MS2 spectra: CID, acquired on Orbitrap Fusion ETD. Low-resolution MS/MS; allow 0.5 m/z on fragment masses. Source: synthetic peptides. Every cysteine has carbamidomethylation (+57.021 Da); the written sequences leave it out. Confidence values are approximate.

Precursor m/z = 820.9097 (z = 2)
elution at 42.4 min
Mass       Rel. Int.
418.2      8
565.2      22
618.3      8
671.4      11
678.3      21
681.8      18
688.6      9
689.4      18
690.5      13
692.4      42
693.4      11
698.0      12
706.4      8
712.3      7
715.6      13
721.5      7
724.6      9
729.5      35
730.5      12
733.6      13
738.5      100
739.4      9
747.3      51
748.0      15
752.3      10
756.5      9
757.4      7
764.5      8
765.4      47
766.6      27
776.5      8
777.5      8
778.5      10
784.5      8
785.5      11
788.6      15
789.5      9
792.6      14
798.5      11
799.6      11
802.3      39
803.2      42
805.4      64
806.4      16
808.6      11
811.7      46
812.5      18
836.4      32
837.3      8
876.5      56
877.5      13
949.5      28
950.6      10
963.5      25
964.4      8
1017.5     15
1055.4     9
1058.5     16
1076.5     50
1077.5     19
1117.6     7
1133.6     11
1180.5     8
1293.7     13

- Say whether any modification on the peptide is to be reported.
  No, nothing to report.

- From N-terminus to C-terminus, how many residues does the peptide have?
  Number of residues: 15.

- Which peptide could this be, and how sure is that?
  {"HNLNNVIASLGCTVE": 0.99}

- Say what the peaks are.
  565.2 [y5+] | 678.3 [y6+] | 692.4 [b6+] | 693.4 [b6+ isotope] | 747.3 [b14++ or y7-H2O+] | 765.4 [y7+] | 766.6 [y7+ isotope] | 805.4 [b7+] | 806.4 [b7+ isotope] | 811.7 [p-H2O++] | 836.4 [y8+] | 837.3 [y8+ isotope] | 876.5 [b8+] | 877.5 [b8+ isotope] | 949.5 [y9+] | 950.6 [y9+ isotope] | 963.5 [b9+] | 964.4 [b9+ isotope] | 1058.5 [b10-H2O+] | 1076.5 [b10+] | 1077.5 [b10+ isotope] | 1133.6 [b11+] | 1293.7 [b12+]

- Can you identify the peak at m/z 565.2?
  The peak at m/z 565.2 is y5+: the last 5 residues (GCTVE), charge 1+.

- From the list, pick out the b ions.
  b6, b7, b8, b9, b10, b11 and b12.

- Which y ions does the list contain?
  y5, y6, y7, y8 and y9.